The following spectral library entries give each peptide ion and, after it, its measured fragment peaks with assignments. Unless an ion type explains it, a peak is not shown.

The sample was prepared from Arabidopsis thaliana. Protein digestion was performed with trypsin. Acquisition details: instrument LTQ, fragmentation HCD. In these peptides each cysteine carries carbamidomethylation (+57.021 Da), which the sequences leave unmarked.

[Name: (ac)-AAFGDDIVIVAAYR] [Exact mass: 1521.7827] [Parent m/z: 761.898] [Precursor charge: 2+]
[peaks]
m/z: 120.081 | I: 100 "immonium F"; m/z: 136.075 | I: 5 "immonium Y"; m/z: 175.118 | I: 12 "y1"; m/z: 185.091 | I: 17 "b2"; m/z: 191.117 | I: 11 "int. AF-CO";
m/z: 219.112 | I: 8 "int. AF"; m/z: 276.133 | I: 4 "int. AFG"; m/z: 304.165 | I: 10 "a3"; m/z: 320.124 | I: 10 "int. FGD"; m/z: 332.160 | I: 22 "b3";
m/z: 338.181 | I: 8 "y2"; m/z: 389.182 | I: 7 "b4"; m/z: 391.162 | I: 5 "int. AFGD"; m/z: 409.218 | I: 14 "y3"; m/z: 435.150 | I: 28 "int. FGDD";
m/z: 480.255 | I: 25 "y4"; m/z: 579.324 | I: 24 "y5"; m/z: 619.232 | I: 11 "b6"; m/z: 692.408 | I: 35 "y6"; m/z: 732.316 | I: 8 "b7";
m/z: 791.476 | I: 47 "y7"; m/z: 831.381 | I: 4 "b8"; m/z: 904.561 | I: 12 "y8"; m/z: 1019.589 | I: 13 "y9"; m/z: 1134.609 | I: 10 "y10";
m/z: 1191.635 | I: 34 "y11"; m/z: 1338.702 | I: 3 "y12"
Est. probability: 99%

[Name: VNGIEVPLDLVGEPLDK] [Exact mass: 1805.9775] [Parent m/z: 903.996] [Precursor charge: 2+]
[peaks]
m/z: 143.118 | I: 10 "int. GI-CO"; m/z: 171.113 | I: 11 "int. GI"; m/z: 172.072 | I: 11 "int. NG"; m/z: 183.149 | I: 10 "int. PL-CO"; m/z: 197.128 | I: 7 "int. VP";
m/z: 211.144 | I: 8 "int. PL"; m/z: 214.118 | I: 20 "b2"; m/z: 244.129 | I: 50 "y2-H2O"; m/z: 253.129 | I: 9 "b3-H2O"; m/z: 262.141 | I: 8 "y2";
m/z: 271.140 | I: 60 "b3"; m/z: 285.156 | I: 18 "int. NGI"; m/z: 300.155 | I: 23 "int. GIE"; m/z: 326.171 | I: 17 "int. EVP"; m/z: 356.229 | I: 14 "a4";
m/z: 367.196 | I: 8 "b4-NH3"; m/z: 384.227 | I: 11 "b4"; m/z: 399.224 | I: 8 "int. GIEV"; m/z: 414.197 | I: 20 "int. NGIE"; m/z: 439.255 | I: 11 "int. IEVP";
m/z: 472.276 | I: 61 "y4"; m/z: 485.275 | I: 8 "a5"; m/z: 495.256 | I: 10 "b5-H2O"; m/z: 496.238 | I: 20 "b5-NH3"; m/z: 513.266 | I: 24 "b5";
m/z: 538.325 | I: 9 "int. PLDLV"; m/z: 584.339 | I: 7 "a6"; m/z: 595.312 | I: 9 "b6-NH3"; m/z: 612.337 | I: 7 "b6"; m/z: 658.338 | I: 27 "y6";
m/z: 757.411 | I: 10 "y7"; m/z: 870.492 | I: 9 "y8"; m/z: 985.526 | I: 8 "y9"; m/z: 1195.655 | I: 100 "y11"; m/z: 1294.718 | I: 13 "y12";
m/z: 1423.763 | I: 16 "y13"
Est. probability: 98%